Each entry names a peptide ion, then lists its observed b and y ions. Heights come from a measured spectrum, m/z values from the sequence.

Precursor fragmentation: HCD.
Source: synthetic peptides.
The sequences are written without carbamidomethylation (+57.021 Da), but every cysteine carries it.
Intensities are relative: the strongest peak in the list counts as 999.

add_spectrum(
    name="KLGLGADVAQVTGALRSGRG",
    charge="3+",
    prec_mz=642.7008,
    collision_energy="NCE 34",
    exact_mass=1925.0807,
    peak_list={242.186: (128, "b2+"), 289.162: (23, "y3+"), 299.208: (46, "b3+"), 376.194: (58, "y4+"), 412.292: (58, "b4+"), 437.746: (23, "y9++"), 487.281: (23, "y10++"), 540.350: (23, "b6+"), 551.310: (35, "y11++"), 586.828: (139, "y12++"), 636.363: (465, "y13++"), 655.377: (35, "b7+"), 693.876: (163, "y14++"), 729.395: (128, "y15++"), 754.446: (23, "b8+"), 757.905: (616, "y16++"), 814.447: (151, "y17++"), 842.958: (999, "y18++"), 874.485: (23, "y9+"), 899.500: (441, "y19++")}
)

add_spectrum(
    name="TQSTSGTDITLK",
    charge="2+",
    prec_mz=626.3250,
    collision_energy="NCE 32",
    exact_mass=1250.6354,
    peak_list={147.113: (110, "y1+"), 230.114: (999, "b2+"), 260.197: (80, "y2+"), 317.146: (140, "b3+"), 361.245: (270, "y3+"), 474.329: (170, "y4+"), 589.356: (70, "y5+"), 690.403: (50, "y6+"), 747.425: (230, "y7+"), 834.457: (310, "y8+"), 935.504: (270, "y9+"), 1022.536: (949, "y10+")}
)

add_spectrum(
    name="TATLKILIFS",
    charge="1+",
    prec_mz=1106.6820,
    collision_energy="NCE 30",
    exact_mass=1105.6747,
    peak_list={173.092: (50, "b2+"), 274.140: (250, "b3+"), 387.224: (230, "b4+"), 515.319: (260, "b5+"), 628.403: (999, "b6+"), 720.465: (30, "y6+"), 741.487: (749, "b7+"), 854.571: (350, "b8+"), 1001.639: (170, "b9+")}
)

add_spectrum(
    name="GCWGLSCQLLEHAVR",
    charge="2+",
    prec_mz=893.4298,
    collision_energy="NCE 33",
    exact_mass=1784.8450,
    peak_list={175.119: (390, "y1+"), 218.059: (330, "b2+"), 345.224: (180, "y3+"), 404.139: (70, "b3+"), 461.160: (300, "b4+"), 482.283: (450, "y4+"), 611.326: (320, "y5+"), 691.864: (100, "y12++"), 724.410: (410, "y6+"), 784.904: (290, "y13++"), 837.494: (280, "y7+"), 965.553: (210, "y8+"), 1125.583: (400, "y9+"), 1212.615: (999, "y10+"), 1325.699: (210, "y11+"), 1382.721: (340, "y12+")}
)

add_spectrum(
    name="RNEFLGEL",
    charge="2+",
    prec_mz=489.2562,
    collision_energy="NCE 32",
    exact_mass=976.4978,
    peak_list={132.102: (639, "y1+"), 261.145: (20, "y2+"), 271.151: (30, "b2+"), 274.135: (30, "b4++"), 318.166: (30, "y3+"), 330.677: (20, "b5++"), 400.194: (290, "b3+"), 547.262: (609, "b4+"), 660.346: (539, "b5+"), 717.368: (999, "b6+"), 846.410: (959, "b7+")}
)

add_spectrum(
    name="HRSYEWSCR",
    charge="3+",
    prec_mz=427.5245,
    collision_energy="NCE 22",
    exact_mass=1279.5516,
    peak_list={147.587: (50, "b2++"), 175.119: (60, "y1+"), 191.103: (30, "b3++"), 211.594: (50, "y3++"), 272.635: (110, "b4++"), 294.167: (30, "b2+"), 304.634: (110, "y4++"), 335.150: (120, "y2+"), 337.156: (859, "b5++"), 369.155: (20, "y5++"), 381.199: (30, "b3+"), 422.182: (999, "y3+"), 430.196: (310, "b6++"), 473.712: (60, "b7++"), 544.263: (90, "b4+"), 553.727: (30, "b8++"), 572.254: (190, "y8++"), 608.261: (599, "y4+"), 673.305: (360, "b5+"), 737.304: (80, "y5+"), 859.385: (30, "b6+"), 900.367: (20, "y6+"), 987.399: (30, "y7+")}
)

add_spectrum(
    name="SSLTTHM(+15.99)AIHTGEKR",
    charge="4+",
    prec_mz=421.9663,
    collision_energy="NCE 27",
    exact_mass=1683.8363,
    peak_list={175.071: (360, "b2+"), 175.119: (120, "y1+"), 295.666: (90, "y5++"), 303.214: (160, "y2+"), 364.196: (140, "y6++"), 389.203: (10, "b4+"), 399.205: (190, "y10+++"), 432.887: (240, "y11+++"), 456.257: (70, "y8++"), 466.570: (779, "y12+++"), 489.278: (170, "y4+"), 504.265: (999, "y13+++"), 529.774: (160, "y9++"), 533.275: (470, "y14+++"), 590.326: (250, "y5+"), 598.304: (260, "y10++"), 648.828: (270, "y11++"), 699.351: (270, "y12++"), 727.385: (100, "y6+"), 911.506: (30, "y8+")}
)

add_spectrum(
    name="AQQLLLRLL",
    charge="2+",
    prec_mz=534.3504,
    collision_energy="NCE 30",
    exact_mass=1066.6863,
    peak_list={132.102: (20, "y1+"), 200.103: (500, "b2+"), 245.186: (60, "y2+"), 328.162: (280, "b3+"), 401.287: (220, "y3+"), 412.261: (90, "b7++"), 441.246: (100, "b4+"), 514.371: (400, "y4+"), 554.330: (40, "b5+"), 627.455: (569, "y5+"), 740.539: (529, "y6+"), 823.515: (70, "b7+"), 868.598: (999, "y7+")}
)